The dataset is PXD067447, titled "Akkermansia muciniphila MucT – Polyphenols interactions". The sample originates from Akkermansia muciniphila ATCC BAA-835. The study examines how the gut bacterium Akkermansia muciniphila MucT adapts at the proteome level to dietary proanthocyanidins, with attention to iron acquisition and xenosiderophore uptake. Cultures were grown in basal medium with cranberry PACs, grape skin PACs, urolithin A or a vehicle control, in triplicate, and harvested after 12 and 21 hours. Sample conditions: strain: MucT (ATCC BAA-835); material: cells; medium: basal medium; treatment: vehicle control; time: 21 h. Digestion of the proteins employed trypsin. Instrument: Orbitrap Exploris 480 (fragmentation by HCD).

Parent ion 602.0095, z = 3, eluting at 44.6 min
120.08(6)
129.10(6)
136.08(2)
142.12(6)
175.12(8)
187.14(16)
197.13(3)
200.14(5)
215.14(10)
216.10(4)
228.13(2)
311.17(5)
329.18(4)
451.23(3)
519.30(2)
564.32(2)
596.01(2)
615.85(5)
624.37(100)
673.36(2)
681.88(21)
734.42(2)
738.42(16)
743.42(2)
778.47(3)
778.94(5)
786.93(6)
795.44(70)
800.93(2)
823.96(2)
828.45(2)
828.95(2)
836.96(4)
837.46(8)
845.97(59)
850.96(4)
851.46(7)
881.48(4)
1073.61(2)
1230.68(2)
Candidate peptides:
  ITNIDPLRFGLIFER	99%
Calculated mass: 1803.0043 Da
Error: +1.3 ppm
Backbone bonds with an ion: 11 of 14
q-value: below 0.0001
Protein: DNA polymerase III subunit alpha (Amuc_0374, B2UNA1)
Residues: 398-412
Species: Akkermansia muciniphila
Peak labels: 120.08 = Imm-F; 175.12 = y1; 187.14 = a2; 197.13 = b2-H2O; 200.14 = internal NI-CO; 215.14 = b2; 216.10 = internal TN; 228.13 = internal NI; 311.17 = b3-H2O; 329.18 = b3; 451.23 = y3; 519.30 = y8^2; 564.32 = y4; 596.01 = precursor-H2O^3; 615.85 = y10-NH3^2; 624.37 = y10^2; 673.36 = y11-NH3^2; 681.88 = y11^2; 734.42 = y6; 738.42 = y12^2; 786.93 = y13-NH3^2; 795.44 = y13^2; 836.96 = y14-H2O^2; 837.46 = y14-NH3^2; 845.97 = y14^2; 881.48 = y7